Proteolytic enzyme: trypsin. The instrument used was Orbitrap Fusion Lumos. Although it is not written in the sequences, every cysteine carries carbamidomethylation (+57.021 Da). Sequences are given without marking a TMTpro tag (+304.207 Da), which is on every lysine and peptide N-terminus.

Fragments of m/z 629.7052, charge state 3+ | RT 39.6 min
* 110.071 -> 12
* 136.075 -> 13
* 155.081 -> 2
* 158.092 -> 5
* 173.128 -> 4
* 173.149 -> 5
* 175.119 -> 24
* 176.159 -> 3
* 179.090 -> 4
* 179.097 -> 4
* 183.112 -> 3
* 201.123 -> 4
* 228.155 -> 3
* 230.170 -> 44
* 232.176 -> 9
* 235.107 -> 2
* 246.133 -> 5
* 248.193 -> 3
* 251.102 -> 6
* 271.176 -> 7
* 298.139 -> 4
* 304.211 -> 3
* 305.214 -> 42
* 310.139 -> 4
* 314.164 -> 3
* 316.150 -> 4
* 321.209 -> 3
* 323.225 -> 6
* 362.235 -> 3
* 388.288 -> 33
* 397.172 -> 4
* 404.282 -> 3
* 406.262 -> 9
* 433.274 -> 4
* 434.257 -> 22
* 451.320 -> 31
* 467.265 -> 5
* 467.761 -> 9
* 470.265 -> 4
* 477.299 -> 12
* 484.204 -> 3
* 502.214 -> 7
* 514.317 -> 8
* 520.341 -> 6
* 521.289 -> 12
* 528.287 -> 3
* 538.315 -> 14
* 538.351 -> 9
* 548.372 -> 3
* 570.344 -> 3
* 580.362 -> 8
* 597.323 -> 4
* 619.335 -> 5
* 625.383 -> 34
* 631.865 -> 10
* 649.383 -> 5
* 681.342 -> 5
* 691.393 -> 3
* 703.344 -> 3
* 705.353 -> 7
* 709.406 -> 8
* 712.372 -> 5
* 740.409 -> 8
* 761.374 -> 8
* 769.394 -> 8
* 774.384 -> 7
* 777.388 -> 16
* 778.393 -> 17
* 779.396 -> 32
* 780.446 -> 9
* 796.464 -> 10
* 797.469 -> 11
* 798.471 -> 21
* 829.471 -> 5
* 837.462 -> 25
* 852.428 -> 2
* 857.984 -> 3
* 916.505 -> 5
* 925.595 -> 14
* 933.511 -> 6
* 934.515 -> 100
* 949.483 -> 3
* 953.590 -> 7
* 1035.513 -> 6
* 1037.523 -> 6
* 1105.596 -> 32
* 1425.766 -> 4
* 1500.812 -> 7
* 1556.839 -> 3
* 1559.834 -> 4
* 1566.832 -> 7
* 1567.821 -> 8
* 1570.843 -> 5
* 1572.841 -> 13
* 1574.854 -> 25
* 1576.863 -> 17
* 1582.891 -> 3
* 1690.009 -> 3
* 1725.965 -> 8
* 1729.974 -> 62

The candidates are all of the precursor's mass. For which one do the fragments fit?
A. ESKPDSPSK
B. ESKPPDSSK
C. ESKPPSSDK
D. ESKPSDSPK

Best fit: B
Series b and y, matched ions: 9 for A, 12 for B, 9 for C and 9 for D.

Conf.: confident, 99%
Explained peaks:
305.21	intact tag
310.14	internal-PPD
397.17	internal-PPDS
406.26	a1
434.26	b1
451.32	y1
467.76	y6++
477.30	b3++
484.20	internal-PPDSS
520.34	y2-H2O
521.29	b2
538.35	y2
625.38	y3
631.87	b6++
740.41	y4
837.46	y5
916.51	y6-H2O
925.60	a3
934.52	y6
953.59	b3